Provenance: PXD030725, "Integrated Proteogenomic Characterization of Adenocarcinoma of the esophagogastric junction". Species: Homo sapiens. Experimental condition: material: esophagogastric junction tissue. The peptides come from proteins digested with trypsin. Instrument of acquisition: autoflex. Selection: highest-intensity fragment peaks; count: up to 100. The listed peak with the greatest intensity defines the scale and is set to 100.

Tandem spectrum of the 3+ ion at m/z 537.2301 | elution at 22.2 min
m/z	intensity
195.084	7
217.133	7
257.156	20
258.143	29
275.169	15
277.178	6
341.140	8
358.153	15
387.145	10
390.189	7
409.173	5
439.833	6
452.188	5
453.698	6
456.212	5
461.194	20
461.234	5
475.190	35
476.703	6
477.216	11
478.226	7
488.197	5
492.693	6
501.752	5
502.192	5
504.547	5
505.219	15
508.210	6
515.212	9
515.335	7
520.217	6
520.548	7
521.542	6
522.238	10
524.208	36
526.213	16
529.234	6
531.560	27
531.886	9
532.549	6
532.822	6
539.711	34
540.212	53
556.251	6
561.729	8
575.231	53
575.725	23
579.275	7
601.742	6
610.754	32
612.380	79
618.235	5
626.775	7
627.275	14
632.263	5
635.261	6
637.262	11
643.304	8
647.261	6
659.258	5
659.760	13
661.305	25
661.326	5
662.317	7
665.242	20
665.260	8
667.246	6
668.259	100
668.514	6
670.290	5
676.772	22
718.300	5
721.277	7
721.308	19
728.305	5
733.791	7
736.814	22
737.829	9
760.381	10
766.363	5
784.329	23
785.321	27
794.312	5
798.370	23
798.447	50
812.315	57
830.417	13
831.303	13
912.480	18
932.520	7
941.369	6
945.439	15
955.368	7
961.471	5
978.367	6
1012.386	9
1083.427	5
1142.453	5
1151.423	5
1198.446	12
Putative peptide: HGYFC(cam)FHEAADQK (almost certain)
Modifications: carbamidomethylation on C5
Formula: C72H96N20O21S
Calculated mass: 1608.6780 Da
Matched intensity: 40%
Cleavages seen: 10 of 12
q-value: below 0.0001
Residues the ladder does not order: G2-Y3, Q12-K13
Peak labels: y2-NH3 258.143, y2 275.169, b3 358.153, y4 461.234, b7(2+) 475.190, b4 505.219, precursor-NH3(3+) 531.560, b8(2+) 539.711, b9(2+) 575.231, b10-H2O(2+) 601.742, b10(2+) 610.754, internal YFC(cam)F 618.235, y10(2+) 626.775, y6-H2O 643.304, b11-H2O(2+) 659.258, y6 661.305, b5 665.242, b11(2+) 668.259, y12-NH3(2+) 728.305, y12(2+) 736.814, b6-H2O 794.312, y7 798.370, b6 812.315, y8 945.439